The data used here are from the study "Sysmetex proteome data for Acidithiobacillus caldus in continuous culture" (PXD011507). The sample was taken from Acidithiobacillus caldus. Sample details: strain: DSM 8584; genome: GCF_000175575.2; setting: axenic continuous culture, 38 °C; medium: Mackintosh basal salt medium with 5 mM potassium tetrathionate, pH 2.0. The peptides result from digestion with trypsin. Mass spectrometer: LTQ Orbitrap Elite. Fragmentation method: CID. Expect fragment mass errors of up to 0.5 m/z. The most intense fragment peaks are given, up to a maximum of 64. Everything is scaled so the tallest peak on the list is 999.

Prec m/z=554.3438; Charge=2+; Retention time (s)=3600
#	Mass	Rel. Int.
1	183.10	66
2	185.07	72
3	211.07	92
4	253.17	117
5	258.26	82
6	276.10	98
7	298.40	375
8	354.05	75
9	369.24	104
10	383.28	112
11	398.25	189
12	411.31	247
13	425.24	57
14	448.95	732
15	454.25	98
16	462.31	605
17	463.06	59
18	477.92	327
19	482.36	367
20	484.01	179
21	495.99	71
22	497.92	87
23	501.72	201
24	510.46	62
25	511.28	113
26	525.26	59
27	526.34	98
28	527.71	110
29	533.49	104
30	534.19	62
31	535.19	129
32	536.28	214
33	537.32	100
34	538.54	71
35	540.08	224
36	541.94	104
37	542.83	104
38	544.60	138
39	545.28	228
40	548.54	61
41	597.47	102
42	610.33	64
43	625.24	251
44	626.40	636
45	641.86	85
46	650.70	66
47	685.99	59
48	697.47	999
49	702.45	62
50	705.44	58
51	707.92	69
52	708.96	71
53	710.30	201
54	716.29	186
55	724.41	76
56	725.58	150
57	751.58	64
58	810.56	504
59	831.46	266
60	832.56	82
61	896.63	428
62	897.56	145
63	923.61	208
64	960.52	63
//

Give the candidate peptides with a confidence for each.
LAILADLPGPK
Estimated confidence: almost certain

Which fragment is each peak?
185.07 -> b2, 298.40 -> b3, 383.28 -> a4, 398.25 -> y4, 411.31 -> b4, 462.31 -> y9^2, 482.36 -> b5, 497.92 -> y10^2, 511.28 -> y5, 545.28 -> precursor-H2O^2, 597.47 -> b6, 626.40 -> y6, 697.47 -> y7, 810.56 -> y8, 923.61 -> y9

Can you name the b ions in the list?
b2, b3, b4, b5 and b6.